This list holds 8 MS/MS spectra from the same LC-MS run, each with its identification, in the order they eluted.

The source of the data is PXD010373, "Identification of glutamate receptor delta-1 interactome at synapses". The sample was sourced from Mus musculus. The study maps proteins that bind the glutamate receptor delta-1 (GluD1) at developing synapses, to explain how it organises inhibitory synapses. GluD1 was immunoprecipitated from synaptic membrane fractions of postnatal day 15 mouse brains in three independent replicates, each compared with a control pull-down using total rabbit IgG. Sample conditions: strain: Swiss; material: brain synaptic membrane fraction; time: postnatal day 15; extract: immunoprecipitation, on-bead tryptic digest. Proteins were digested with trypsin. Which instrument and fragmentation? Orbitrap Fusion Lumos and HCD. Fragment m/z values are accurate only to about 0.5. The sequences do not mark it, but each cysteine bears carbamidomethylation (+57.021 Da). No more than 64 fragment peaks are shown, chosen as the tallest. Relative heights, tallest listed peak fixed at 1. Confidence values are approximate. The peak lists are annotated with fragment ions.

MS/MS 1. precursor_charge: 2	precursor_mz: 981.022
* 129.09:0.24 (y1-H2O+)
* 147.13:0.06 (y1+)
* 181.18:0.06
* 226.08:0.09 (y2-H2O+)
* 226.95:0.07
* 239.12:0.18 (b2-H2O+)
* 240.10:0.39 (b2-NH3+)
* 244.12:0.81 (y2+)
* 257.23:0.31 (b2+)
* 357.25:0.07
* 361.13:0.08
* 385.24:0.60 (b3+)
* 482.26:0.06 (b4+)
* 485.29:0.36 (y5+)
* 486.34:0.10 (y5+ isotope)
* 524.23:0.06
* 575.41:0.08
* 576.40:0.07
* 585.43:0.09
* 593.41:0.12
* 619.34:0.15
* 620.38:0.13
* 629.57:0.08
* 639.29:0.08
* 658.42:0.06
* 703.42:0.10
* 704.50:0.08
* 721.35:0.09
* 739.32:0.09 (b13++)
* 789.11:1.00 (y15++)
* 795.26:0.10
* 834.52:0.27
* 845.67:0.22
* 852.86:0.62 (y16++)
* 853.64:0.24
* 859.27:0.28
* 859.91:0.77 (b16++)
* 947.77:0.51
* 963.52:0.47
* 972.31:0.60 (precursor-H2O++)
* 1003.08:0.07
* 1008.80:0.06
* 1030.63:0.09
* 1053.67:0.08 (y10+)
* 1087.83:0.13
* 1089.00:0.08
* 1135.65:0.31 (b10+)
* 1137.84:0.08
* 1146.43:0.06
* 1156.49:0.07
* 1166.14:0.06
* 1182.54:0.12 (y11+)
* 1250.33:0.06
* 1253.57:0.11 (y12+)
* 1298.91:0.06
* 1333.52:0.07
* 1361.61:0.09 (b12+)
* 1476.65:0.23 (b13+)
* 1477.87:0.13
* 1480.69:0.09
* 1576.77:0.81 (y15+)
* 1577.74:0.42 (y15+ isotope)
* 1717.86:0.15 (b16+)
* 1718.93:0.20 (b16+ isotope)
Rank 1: KQKPPEAEVQPEDGALPK
Certainty: near certain, 99%
Elemental formula: C86H141N23O29; Protein match: A-kinase anchor protein 5 (Akap5, D3YVF0); Protein positions: 95-112; Neutral mass: 1960.029 Da; Residues the ladder does not order: K1-Q2, P5-E6, V9-Q10, P11-E12, G14-L16

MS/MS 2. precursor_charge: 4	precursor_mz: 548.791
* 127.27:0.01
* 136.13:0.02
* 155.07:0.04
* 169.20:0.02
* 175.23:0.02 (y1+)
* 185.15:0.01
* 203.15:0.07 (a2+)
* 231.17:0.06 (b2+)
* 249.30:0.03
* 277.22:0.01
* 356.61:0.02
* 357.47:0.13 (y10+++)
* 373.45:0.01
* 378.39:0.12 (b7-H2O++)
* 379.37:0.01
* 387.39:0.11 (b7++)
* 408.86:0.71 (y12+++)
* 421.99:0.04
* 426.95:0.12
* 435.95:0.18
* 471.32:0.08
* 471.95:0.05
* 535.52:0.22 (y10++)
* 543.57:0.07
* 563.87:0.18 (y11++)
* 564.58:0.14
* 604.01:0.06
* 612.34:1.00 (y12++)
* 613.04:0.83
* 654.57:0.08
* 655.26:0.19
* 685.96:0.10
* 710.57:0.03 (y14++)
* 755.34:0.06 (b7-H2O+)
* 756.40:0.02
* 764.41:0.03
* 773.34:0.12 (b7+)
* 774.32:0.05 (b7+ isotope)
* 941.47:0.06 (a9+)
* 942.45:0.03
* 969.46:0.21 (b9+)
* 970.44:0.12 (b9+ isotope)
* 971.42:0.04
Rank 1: TEEVRASPVPGPGTPTRTPSR
Certainty: very likely, 90%
Elemental formula: C92H154N30O32; Protein match: TBC1 domain family member 10B (Tbc1d10b, Q8BHL3); Protein positions: 123-143; Neutral mass: 2191.135 Da; Residues the ladder does not order: T1-E2, E3-S7, P8-V9, P12-S20

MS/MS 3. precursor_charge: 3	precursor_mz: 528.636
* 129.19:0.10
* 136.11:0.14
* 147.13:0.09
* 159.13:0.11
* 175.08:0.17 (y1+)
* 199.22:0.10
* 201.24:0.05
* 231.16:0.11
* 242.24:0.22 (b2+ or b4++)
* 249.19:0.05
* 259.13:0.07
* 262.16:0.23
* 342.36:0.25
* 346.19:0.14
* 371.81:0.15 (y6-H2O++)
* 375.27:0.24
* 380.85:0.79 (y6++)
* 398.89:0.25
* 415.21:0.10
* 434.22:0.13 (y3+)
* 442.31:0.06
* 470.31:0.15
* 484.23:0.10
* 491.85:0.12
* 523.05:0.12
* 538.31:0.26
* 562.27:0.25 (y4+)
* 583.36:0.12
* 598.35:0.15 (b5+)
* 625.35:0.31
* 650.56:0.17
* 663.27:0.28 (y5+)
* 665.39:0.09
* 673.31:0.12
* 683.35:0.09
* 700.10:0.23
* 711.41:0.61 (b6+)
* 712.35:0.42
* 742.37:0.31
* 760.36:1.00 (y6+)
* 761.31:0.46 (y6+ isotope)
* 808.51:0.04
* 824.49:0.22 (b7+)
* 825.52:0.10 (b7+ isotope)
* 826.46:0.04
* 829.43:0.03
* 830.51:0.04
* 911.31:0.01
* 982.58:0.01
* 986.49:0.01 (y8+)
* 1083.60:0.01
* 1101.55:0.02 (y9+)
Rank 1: LQLKDIIPTQMQR
Certainty: near certain, 99%
Elemental formula: C69H122N20O20S; Protein match: Rho guanine nucleotide exchange factor 12 (Arhgef12, Q8R4H2); Protein positions: 924-936; Neutral mass: 1582.886 Da; Residues the ladder does not order: L1-K4, M11-Q12

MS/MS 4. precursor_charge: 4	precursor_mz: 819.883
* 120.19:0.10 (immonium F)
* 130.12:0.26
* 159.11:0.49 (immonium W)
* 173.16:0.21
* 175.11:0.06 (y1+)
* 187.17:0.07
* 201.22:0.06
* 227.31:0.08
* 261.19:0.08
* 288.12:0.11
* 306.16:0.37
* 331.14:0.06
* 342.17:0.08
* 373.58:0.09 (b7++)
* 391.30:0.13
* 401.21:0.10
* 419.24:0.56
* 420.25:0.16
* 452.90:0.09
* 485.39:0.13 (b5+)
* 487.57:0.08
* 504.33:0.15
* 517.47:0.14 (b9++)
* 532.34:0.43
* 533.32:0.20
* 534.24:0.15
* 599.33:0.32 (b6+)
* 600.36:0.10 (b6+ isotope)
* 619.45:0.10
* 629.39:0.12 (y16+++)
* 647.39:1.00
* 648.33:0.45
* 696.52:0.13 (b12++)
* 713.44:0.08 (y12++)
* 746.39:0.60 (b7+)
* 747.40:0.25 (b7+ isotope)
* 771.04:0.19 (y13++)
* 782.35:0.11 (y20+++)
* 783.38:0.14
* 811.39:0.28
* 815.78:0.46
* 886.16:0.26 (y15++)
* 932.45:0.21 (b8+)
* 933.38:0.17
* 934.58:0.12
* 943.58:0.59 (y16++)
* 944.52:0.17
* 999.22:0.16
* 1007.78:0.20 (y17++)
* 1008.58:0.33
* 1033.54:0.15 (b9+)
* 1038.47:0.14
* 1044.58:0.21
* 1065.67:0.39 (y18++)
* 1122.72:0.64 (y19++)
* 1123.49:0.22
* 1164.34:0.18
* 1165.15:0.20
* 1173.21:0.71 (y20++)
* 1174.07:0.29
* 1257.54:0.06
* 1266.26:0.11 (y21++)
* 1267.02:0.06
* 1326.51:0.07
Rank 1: RGTGINFWTNDEDETDVSEEVKEALHER
Certainty: very likely, 90%
Elemental formula: C138H210N40O53; Protein match: Protein phosphatase 1 regulatory subunit 12B (Ppp1r12b, Q8BG95); Protein positions: 800-827; Neutral mass: 3275.503 Da; Residues the ladder does not order: R1-I5, E14-T15, V17-E27

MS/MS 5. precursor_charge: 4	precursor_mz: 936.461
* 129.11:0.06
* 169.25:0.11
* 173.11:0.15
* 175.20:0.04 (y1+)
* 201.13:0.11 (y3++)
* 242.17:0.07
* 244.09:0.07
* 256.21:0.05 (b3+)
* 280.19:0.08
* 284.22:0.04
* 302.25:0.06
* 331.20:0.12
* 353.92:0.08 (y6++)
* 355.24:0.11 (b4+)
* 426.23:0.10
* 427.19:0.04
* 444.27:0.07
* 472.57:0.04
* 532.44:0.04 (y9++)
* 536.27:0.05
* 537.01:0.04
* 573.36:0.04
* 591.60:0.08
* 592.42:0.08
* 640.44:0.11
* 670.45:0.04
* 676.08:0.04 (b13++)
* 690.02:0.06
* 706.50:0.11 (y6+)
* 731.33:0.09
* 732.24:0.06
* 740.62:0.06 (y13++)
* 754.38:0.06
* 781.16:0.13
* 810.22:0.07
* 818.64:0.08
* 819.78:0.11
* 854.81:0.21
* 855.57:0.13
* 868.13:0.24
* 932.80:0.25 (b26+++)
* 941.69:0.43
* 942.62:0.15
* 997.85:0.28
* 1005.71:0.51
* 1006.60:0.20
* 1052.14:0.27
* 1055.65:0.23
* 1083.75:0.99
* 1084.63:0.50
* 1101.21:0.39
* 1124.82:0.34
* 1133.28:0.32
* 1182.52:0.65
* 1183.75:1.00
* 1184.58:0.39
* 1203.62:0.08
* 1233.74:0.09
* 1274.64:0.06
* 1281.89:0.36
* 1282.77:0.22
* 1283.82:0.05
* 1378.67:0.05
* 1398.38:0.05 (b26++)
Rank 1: ALAVELLDKVSNPDNHAPYSEGDEDDLEPHAIIR
Certainty: very likely, 90%
Elemental formula: C162H252N44O58; Protein match: Mitogen-activated protein kinase kinase kinase kinase 5 (Map4k5, Q8BPM2); Protein positions: 285-318; Neutral mass: 3741.815 Da; Residues the ladder does not order: A1-A3, E5-P13, D14-E21, G22-D25, L27-E28, P29-A31

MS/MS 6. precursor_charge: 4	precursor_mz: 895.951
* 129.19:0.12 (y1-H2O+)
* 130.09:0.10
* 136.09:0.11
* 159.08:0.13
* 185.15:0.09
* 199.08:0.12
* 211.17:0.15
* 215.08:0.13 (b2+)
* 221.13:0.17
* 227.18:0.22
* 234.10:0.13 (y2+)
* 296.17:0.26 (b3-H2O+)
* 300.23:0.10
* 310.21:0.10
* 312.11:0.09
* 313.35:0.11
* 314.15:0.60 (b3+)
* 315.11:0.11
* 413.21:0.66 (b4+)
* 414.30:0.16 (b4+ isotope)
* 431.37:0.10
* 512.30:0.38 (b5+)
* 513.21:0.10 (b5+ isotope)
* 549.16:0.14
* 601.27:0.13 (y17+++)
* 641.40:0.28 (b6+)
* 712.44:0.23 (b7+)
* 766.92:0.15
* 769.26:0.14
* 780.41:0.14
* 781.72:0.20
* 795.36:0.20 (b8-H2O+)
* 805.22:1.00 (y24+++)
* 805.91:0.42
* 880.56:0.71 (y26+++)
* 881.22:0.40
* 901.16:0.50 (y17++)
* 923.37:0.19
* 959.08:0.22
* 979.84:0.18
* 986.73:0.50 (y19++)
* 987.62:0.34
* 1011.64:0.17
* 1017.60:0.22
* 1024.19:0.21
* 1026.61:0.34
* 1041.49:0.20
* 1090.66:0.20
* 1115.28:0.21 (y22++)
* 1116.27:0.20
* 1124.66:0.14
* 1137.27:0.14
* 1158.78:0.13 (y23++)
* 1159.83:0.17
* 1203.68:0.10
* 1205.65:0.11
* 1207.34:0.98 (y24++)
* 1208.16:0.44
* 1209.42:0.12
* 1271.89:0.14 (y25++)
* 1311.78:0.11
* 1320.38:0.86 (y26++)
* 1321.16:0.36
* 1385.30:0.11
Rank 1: (+42.01)-ATVVVEATEPEPSGSIGNPAASTSPSLSHRFLDSK
Certainty: very likely, 90%
Elemental formula: C154H246N42O56; Protein match: Microtubule-associated protein 1B (Map1b, P14873); Protein positions: 2-36; Neutral mass: 3579.775 Da; Residues the ladder does not order: A1-T2, T8-E9, G14-I16, G17-N18, P19-D33, S34-K35

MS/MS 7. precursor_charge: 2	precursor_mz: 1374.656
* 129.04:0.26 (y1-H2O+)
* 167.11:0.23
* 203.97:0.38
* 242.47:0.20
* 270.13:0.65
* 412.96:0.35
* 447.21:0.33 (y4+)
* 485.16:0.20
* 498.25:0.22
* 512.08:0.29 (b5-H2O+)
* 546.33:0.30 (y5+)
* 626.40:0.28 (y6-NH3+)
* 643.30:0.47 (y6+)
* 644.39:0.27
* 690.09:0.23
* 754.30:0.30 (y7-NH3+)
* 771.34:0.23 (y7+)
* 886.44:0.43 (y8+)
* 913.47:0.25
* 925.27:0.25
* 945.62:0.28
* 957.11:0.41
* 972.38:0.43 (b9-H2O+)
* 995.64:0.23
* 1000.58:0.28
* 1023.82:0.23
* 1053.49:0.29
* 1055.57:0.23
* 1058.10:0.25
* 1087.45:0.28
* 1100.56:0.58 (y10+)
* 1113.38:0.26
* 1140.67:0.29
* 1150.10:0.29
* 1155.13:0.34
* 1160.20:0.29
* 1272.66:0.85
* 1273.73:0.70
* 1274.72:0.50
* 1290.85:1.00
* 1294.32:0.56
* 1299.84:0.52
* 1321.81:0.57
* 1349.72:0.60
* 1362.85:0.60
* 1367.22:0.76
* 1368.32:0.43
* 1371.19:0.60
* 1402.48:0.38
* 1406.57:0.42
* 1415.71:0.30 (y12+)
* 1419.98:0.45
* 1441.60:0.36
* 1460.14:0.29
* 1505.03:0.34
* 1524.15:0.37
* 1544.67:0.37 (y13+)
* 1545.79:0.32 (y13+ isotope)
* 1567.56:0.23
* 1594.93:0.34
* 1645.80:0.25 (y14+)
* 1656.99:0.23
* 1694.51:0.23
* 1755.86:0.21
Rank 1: IVDTTDDETLTEEWTLDQPVAQTK
Certainty: very likely, 90%
Elemental formula: C118H186N28O47; Protein match: Bridge-like lipid transfer protein family member 1 (Bltp1, A2AAE1); Protein positions: 1591-1614; Neutral mass: 2747.297 Da; Residues the ladder does not order: I1-L10, E13-W14, T15-L16, A21-K24

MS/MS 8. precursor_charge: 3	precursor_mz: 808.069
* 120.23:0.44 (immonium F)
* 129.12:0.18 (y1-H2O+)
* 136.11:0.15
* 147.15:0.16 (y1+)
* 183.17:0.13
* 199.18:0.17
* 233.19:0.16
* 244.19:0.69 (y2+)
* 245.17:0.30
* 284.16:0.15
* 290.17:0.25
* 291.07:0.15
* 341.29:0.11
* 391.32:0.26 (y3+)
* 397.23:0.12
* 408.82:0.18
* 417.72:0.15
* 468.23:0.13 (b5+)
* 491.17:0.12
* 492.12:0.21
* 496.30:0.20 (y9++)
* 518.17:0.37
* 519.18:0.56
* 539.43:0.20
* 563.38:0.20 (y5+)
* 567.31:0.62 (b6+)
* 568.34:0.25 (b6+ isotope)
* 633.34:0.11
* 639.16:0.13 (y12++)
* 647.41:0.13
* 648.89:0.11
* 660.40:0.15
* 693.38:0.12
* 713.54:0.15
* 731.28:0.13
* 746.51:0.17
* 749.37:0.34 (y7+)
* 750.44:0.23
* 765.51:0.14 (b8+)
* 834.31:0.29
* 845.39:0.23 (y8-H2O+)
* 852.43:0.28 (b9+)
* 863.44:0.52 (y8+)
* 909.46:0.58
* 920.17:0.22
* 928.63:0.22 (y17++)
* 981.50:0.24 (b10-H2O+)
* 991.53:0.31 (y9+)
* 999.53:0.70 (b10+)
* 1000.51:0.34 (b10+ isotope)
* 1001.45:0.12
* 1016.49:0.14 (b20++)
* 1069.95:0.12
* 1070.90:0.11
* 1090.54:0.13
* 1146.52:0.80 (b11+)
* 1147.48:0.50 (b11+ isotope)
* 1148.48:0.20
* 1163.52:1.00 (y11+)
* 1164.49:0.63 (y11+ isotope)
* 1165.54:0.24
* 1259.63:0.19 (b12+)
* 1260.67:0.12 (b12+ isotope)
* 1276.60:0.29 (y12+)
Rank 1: APGELVPTSFFIGDQNGEATFPK
Certainty: very likely, 95%
Elemental formula: C111H164N26O35; Protein match: Centrosomal protein of 170 kDa protein B (Cep170b, Q80U49); Protein positions: 778-800; Neutral mass: 2421.185 Da; Residues the ladder does not order: A1-L5, P7-T8, G13-D14, G17-E18, A19-T20